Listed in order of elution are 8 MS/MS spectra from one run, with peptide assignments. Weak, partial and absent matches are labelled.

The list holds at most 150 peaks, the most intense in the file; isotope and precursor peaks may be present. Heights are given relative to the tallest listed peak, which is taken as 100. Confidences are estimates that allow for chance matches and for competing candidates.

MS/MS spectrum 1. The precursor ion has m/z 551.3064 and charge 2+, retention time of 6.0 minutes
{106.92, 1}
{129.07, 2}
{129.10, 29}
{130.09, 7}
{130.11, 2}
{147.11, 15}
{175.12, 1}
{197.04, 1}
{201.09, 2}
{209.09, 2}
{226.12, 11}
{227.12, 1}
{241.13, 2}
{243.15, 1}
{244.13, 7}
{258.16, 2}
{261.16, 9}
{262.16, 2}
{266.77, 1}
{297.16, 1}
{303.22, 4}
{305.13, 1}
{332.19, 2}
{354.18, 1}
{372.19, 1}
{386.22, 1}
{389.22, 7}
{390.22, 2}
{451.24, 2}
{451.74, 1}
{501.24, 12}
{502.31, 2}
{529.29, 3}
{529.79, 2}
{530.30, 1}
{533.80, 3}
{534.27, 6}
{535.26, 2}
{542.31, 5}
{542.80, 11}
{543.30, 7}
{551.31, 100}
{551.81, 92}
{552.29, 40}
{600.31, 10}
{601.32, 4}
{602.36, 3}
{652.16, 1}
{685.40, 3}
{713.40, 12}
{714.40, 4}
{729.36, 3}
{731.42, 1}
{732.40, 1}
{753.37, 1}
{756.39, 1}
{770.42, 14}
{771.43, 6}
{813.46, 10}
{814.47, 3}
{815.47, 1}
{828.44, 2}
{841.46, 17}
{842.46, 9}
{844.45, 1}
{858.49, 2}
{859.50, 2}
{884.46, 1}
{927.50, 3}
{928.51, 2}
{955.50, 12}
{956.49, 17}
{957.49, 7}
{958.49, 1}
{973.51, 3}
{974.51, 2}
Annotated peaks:
* 147.11 = y1
* 261.16 = y2
* 332.19 = y3
* 389.22 = y4
* 844.45 = y8
* 258.16 = b2
* 386.22 = b3
* 501.24 = b4
* 600.31 = b5
* 713.40 = b6
* 770.42 = b7
* 841.46 = b8
* 955.50 = b9
* 129.10 = y1-H2O
* 130.09 = y1-NH3
* 243.15 = y2-H2O
* 244.13 = y2-NH3
* 372.19 = y4-NH3
* 241.13 = b2-NH3
* 685.40 = a6
* 813.46 = a8
* 542.80 = prec-NH3²⁺
* 551.31 = prec²⁺
* 129.07 = int. GA
* 130.11 = y1-H2O M+1
* 262.16 = y2 M+1
* 390.22 = y4 M+1
* 543.30 = prec-NH3²⁺ M+1
* 551.81 = prec²⁺ M+1
* 601.32 = b5 M+1
* 714.40 = b6 M+1
* 771.43 = b7 M+1
* 814.47 = a8 M+1
* 815.47 = a8 M+2
* 842.46 = b8 M+1
Best candidate: TRQDVLGANK
Probability correct: 99%
Alternatives: nothing close
Calculated monoisotopic mass: 1100.5938 Da
Observed mass: 1100.598 Da

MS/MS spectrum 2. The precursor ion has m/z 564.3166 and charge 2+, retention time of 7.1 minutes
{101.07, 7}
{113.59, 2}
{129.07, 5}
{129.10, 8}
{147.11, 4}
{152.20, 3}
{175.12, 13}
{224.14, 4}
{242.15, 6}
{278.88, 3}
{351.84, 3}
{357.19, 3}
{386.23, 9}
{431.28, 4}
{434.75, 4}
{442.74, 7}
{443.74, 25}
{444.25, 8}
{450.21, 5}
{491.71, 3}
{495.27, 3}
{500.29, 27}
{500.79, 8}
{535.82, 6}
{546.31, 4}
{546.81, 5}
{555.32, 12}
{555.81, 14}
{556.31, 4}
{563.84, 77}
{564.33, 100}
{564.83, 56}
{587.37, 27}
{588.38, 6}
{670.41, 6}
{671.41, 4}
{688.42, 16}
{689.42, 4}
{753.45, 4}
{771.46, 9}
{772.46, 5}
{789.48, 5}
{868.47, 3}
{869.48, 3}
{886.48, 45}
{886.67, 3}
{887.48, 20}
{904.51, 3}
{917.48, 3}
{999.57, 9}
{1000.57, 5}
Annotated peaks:
* 175.12 = y1
* 431.28 = y3
* 587.37 = y5
* 688.42 = y6
* 771.46 = y7
* 386.23 = y7²⁺
* 886.48 = y8
* 443.74 = y8²⁺
* 999.57 = y9
* 500.29 = y9²⁺
* 535.82 = y10²⁺
* 129.07 = b2
* 242.15 = b3
* 670.41 = y6-H2O
* 753.45 = y7-H2O
* 868.47 = y8-H2O
* 434.75 = y8-H2O²⁺
* 224.14 = b3-H2O
* 101.07 = a2
* 555.32 = prec-H2O²⁺
* 555.81 = prec-NH3²⁺
* 444.25 = y8²⁺ M+1
* 500.79 = y9²⁺ M+1
* 556.31 = prec-NH3²⁺ M+1
* 689.42 = y6 M+1
* 772.46 = y7 M+1
* 869.48 = y8-H2O M+1
* 887.48 = y8 M+1
* 1000.57 = y9 M+1
Best candidate: GALDT[Dehydrated]TGVQKR
Probability correct: 65%
Alternatives: GALDTT[Dehydrated]GVQKR 25%
Too few site-determining ions to place the modification firmly.
Observed mass: 1126.619 Da

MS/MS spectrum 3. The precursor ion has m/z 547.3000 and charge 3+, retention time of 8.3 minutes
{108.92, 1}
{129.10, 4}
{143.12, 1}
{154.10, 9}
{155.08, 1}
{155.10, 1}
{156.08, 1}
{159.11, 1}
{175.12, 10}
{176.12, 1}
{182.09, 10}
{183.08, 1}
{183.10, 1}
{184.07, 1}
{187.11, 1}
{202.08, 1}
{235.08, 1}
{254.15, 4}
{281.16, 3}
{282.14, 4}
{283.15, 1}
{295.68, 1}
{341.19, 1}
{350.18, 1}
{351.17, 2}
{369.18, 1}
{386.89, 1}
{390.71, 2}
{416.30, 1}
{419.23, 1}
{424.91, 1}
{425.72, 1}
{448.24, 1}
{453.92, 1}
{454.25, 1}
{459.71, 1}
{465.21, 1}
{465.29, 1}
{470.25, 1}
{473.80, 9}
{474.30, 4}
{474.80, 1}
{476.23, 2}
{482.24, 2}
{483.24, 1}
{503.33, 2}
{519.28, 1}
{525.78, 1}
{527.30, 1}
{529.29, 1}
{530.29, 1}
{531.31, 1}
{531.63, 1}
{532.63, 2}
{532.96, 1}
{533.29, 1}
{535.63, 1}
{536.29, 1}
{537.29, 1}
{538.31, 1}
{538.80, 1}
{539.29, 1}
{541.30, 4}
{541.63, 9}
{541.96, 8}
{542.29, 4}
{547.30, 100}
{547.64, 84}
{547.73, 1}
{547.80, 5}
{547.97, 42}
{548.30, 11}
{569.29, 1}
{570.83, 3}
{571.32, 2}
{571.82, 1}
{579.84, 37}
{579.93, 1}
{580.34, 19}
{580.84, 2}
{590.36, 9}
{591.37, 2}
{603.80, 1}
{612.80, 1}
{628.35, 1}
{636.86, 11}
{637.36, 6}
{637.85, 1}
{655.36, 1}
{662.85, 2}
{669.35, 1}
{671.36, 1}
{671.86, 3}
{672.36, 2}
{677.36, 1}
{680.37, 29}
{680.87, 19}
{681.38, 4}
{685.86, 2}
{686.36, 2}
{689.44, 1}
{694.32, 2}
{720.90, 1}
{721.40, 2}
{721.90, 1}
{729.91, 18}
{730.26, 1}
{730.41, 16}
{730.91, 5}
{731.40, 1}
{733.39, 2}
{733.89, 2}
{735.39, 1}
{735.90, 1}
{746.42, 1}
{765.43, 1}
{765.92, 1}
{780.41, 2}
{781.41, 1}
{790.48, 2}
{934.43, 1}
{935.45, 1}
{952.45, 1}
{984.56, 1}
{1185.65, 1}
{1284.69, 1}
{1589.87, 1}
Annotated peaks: no ion series assigned
Best candidate: no reliable match
Observed mass: 1638.878 Da

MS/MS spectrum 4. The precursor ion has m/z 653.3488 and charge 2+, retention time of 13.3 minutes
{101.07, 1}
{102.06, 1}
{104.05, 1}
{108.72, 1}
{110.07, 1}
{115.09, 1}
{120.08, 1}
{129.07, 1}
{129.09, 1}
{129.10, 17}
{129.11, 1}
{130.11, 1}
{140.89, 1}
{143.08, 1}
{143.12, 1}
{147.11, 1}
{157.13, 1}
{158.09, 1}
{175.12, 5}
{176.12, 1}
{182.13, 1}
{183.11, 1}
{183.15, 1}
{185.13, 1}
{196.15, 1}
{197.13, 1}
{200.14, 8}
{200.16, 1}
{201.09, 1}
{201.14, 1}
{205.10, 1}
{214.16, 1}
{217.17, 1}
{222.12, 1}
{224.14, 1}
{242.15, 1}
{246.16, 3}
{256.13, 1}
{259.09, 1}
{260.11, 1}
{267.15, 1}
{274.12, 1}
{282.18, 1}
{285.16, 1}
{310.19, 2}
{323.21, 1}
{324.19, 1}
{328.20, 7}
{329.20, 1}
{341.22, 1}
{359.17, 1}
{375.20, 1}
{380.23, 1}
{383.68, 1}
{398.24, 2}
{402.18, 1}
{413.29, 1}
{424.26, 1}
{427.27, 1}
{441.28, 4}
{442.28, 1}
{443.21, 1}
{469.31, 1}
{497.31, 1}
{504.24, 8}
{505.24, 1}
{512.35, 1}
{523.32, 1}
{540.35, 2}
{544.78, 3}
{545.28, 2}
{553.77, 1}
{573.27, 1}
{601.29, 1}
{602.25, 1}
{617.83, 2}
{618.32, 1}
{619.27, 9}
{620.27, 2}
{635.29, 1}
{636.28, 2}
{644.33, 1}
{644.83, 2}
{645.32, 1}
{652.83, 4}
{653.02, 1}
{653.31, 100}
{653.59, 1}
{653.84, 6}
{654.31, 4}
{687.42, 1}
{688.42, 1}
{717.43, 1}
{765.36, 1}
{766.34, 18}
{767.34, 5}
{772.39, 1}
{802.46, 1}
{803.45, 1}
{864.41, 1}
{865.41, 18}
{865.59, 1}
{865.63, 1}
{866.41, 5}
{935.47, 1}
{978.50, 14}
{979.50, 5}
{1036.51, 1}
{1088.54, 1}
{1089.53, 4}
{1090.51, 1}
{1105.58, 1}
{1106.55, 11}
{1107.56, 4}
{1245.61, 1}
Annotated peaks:
* 175.12 = y1
* 246.16 = y2
* 375.20 = y3
* 504.24 = y4
* 619.27 = y5
* 766.34 = y6
* 383.68 = y6²⁺
* 865.41 = y7
* 978.50 = y8
* 1106.55 = y9
* 617.83 = y10²⁺
* 200.14 = b2
* 328.20 = b3
* 441.28 = b4
* 540.35 = b5
* 687.42 = b6
* 158.09 = y1-NH3
* 1088.54 = y9-H2O
* 1089.53 = y9-NH3
* 544.78 = y9-H2O²⁺
* 182.13 = b2-H2O
* 183.11 = b2-NH3
* 310.19 = b3-H2O
* 424.26 = b4-NH3
* 523.32 = b5-NH3
* 413.29 = a4
* 644.83 = prec-NH3²⁺
* 201.09 = int. EA
* 214.16 = int. QI-CO
* 242.15 = int. QI
* 341.22 = int. QIV
* 101.07 = immonium Q
* 102.06 = immonium E
* 120.08 = immonium F
* 129.11 = immonium R
* 176.12 = y1 M+1
* 201.14 = b2 M+1
* 329.20 = b3 M+1
* 545.28 = y9-H2O²⁺ M+1
* 620.27 = y5 M+1
* 688.42 = b6 M+1
* 767.34 = y6 M+1
* 866.41 = y7 M+1
* 979.50 = y8 M+1
* 1107.56 = y9 M+1
Best candidate: AKQIVFN[Deamidated]EEAR
Probability correct: 99%
Alternatives: nothing close
Calculated monoisotopic mass: 1304.6725 Da
Observed mass: 1304.683 Da

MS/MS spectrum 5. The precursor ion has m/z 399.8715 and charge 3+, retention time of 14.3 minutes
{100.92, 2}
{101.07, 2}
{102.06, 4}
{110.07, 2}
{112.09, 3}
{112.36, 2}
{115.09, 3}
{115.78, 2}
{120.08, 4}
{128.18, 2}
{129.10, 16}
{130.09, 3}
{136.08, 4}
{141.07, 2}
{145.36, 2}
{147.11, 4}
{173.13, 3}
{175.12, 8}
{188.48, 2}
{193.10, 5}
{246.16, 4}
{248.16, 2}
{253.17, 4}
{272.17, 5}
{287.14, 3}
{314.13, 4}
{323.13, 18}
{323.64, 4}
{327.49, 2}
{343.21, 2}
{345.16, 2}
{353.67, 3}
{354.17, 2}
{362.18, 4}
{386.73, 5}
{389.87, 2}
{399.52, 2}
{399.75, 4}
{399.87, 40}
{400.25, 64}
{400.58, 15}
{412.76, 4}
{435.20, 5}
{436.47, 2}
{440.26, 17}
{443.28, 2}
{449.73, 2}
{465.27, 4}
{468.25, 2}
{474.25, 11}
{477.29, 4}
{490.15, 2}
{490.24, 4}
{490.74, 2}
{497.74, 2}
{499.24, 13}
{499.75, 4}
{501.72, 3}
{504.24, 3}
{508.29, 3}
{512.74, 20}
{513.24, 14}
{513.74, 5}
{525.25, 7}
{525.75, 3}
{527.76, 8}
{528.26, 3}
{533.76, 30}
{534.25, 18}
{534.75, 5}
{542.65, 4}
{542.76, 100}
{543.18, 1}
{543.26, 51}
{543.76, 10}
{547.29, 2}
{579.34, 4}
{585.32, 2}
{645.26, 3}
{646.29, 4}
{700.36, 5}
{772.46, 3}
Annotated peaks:
* 175.12 = y1
* 272.17 = y2
* 343.21 = y3
* 440.26 = y4
* 435.20 = y7²⁺
* 499.24 = y8²⁺
* 542.76 = y9²⁺
* 362.18 = y9³⁺
* 645.26 = b5
* 323.13 = b5²⁺
* 345.16 = y6-NH3²⁺
* 490.24 = y8-H2O²⁺
* 533.76 = y9-H2O²⁺
* 314.13 = b5-H2O²⁺
* 173.13 = a2
* 399.87 = prec³⁺
* 112.09 = immonium R-NH3
* 136.08 = immonium Y
* 323.64 = b5²⁺ M+1
* 490.74 = y8-H2O²⁺ M+1
* 499.75 = y8²⁺ M+1
* 534.25 = y9-H2O²⁺ M+1
* 534.75 = y9-H2O²⁺ M+2
* 543.26 = y9²⁺ M+1
* 543.76 = y9²⁺ M+2
Best candidate: ISKYDLPAPR with a calcium ion in place of two protons (+37.947 Da); the site is not settled
Probability correct: 90%
Alternatives: nothing close
Observed mass: 1196.593 Da

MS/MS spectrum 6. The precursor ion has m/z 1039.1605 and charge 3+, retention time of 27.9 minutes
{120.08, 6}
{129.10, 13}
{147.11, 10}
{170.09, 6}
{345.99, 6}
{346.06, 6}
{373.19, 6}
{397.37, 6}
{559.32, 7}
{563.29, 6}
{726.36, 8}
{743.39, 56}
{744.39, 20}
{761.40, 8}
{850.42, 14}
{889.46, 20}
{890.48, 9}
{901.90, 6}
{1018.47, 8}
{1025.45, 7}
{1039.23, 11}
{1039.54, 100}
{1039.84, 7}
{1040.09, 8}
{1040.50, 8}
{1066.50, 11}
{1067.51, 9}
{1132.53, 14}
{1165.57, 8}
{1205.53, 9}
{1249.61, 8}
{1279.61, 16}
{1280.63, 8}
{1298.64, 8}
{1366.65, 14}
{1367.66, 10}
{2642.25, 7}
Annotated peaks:
* 147.11 = y1
* 559.32 = y5
* 761.40 = y6
* 889.46 = y8
* 1132.53 = y10
* 1366.65 = y12
* 563.29 = b5
* 850.42 = b8
* 1066.50 = b10
* 1165.57 = b11
* 1279.61 = b13
* 129.10 = y1-H2O
* 120.08 = immonium F
* 1067.51 = b10 M+1
* 1280.63 = b13 M+1
* 1367.66 = y12 M+1
Best candidate: ATFKDGMVTDVGGINDQSFNEGAW[Oxidation]NGLQK
Probability correct: 40%
Alternatives: something unlisted 60%
Observed mass: 3114.460 Da

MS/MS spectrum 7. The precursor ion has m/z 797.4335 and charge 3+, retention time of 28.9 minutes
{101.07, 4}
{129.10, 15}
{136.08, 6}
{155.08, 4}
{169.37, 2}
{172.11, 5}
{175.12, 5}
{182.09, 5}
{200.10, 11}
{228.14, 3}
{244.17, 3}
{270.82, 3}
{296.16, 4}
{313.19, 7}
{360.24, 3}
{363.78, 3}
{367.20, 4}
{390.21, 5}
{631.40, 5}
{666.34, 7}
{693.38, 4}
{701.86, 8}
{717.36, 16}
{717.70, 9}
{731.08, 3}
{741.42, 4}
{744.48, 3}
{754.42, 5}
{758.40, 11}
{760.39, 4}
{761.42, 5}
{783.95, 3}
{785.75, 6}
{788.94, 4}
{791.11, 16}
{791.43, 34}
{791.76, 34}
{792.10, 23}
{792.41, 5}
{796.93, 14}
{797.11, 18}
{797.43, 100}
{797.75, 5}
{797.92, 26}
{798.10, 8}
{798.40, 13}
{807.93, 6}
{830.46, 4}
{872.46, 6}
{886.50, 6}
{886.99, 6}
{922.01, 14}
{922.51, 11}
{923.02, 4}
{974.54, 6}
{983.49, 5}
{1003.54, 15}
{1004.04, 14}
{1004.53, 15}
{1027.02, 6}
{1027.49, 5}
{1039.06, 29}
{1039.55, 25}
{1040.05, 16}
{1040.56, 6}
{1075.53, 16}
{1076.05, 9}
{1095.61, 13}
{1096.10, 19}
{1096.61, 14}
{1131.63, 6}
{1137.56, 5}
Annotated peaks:
* 175.12 = y1
* 390.21 = y4
* 631.40 = y6
* 744.48 = y7
* 886.50 = y16²⁺
* 922.01 = y17²⁺
* 1003.54 = y18²⁺
* 1039.06 = y19²⁺
* 1095.61 = y20²⁺
* 754.42 = y21³⁺
* 200.10 = b2
* 313.19 = b3
* 182.09 = b2-H2O
* 296.16 = b3-NH3
* 367.20 = b4-NH3
* 101.07 = a1
* 172.11 = a2
* 791.11 = prec-H2O³⁺
* 791.43 = prec-NH3³⁺
* 797.11 = prec³⁺
* 228.14 = int. LN
* 136.08 = immonium Y
* 922.51 = y17²⁺ M+1
* 923.02 = y17²⁺ M+2
* 1004.04 = y18²⁺ M+1
* 1039.55 = y19²⁺ M+1
* 1040.05 = y19²⁺ M+2
* 1040.56 = y19²⁺ M+3
* 1096.10 = y20²⁺ M+1
* 1096.61 = y20²⁺ M+2
Best candidate: QAIAYALNRQGMVNDILKGTGR via the M+1 peak
Probability correct: 90%
Alternatives: nothing close
Calculated monoisotopic mass: 2388.2696 Da
Observed mass: 2389.279 Da (M+1 peak)

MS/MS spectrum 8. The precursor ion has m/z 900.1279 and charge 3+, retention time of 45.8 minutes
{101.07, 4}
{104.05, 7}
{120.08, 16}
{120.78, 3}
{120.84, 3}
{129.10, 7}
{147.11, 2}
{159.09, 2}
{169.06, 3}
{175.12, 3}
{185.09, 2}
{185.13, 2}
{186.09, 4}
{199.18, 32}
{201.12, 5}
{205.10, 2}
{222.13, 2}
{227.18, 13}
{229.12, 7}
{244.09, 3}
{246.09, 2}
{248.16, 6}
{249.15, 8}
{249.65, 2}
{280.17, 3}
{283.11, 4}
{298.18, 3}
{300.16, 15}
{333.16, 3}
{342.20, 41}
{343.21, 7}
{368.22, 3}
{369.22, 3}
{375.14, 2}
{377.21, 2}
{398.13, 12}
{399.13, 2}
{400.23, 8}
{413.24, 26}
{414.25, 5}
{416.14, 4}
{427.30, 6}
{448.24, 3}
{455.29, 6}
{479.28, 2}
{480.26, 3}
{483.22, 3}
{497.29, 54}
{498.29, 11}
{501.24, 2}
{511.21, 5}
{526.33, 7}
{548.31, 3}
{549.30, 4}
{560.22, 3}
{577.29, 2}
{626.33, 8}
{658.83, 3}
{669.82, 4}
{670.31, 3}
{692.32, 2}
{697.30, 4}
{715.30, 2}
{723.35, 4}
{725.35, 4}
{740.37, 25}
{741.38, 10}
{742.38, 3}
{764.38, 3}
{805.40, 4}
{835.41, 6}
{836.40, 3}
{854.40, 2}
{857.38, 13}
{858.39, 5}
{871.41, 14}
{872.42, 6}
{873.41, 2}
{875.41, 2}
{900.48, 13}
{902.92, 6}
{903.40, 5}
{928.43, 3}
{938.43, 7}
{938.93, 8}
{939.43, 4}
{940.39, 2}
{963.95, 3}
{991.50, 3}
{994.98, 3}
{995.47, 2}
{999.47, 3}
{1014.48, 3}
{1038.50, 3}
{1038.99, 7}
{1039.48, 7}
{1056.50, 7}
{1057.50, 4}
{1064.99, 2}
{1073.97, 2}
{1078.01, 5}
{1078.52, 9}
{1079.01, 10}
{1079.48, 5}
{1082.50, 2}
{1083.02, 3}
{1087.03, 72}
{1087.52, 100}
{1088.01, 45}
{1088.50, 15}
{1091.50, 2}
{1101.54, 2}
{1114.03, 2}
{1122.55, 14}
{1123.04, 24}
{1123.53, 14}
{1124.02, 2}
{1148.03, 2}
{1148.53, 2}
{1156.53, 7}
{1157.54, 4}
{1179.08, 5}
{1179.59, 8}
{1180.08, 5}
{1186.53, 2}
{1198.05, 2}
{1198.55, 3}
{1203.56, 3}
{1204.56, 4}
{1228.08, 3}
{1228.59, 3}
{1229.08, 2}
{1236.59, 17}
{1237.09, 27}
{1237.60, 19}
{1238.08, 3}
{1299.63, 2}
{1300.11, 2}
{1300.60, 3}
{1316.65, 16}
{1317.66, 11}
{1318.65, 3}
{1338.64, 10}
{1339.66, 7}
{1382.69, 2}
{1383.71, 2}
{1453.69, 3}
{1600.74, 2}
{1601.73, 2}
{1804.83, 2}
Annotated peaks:
* 147.11 = y1
* 248.16 = y2
* 377.21 = y3
* 448.24 = y4
* 549.30 = y5
* 764.38 = y7
* 991.50 = y10
* 1316.65 = y13
* 658.83 = y13²⁺
* 1453.69 = y14
* 1600.74 = y15
* 1804.83 = y17
* 902.92 = y17²⁺
* 938.43 = y18²⁺
* 994.98 = y19²⁺
* 1038.50 = y20²⁺
* 1087.03 = y21²⁺
* 1122.55 = y22²⁺
* 1179.08 = y23²⁺
* 1236.59 = y24²⁺
* 227.18 = b2
* 342.20 = b3
* 455.29 = b4
* 526.33 = b5
* 1382.69 = b13
* 129.10 = y1-H2O
* 1299.63 = y13-NH3
* 1078.01 = y21-H2O²⁺
* 1078.52 = y21-NH3²⁺
* 1114.03 = y22-NH3²⁺
* 1228.08 = y24-NH3²⁺
* 199.18 = a2
* 427.30 = a4
* 280.17 = int. PSI-H2O
* 298.18 = int. PSI
* 300.16 = int. DLA
* 369.22 = int. LAPS
* 413.24 = int. IDLA
* 101.07 = immonium Q
* 120.08 = immonium F
* 343.21 = b3 M+1
* 414.25 = int. IDLA M+1
* 938.93 = y18²⁺ M+1
* 939.43 = y18²⁺ M+2
* 1038.99 = y20²⁺ M+1
* 1079.01 = y21-NH3²⁺ M+1
* 1123.04 = y22²⁺ M+1
* 1179.59 = y23²⁺ M+1
* 1228.59 = y24-NH3²⁺ M+1
* 1229.08 = y24-NH3²⁺ M+2
* 1237.09 = y24²⁺ M+1
* 1237.60 = y24²⁺ M+2
* 1317.66 = y13 M+1
* 1318.65 = y13 M+2
Best candidate: LIDLAPSIAGFFDPNNGGLSQTAETK and a sodium ion in place of a proton (+21.982 Da), position not fixed by the fragments
Probability correct: 90%
Alternatives: nothing close
Observed mass: 2697.362 Da

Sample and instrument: This sample is of Acididesulfobacillus acetoxydans origin. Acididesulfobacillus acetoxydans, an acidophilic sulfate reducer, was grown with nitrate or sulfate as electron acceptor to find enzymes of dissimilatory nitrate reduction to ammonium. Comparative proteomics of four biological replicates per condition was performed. The sample: strain: DSM 29876; material: cells; medium: anoxic basal medium with glycerol and yeast extract; time: mid-exponential phase; treatment: sulfate as electron acceptor (20 mM sulfate). The digestion used trypsin. The spectra come from Orbitrap Exploris 480, and fragmentation was by HCD.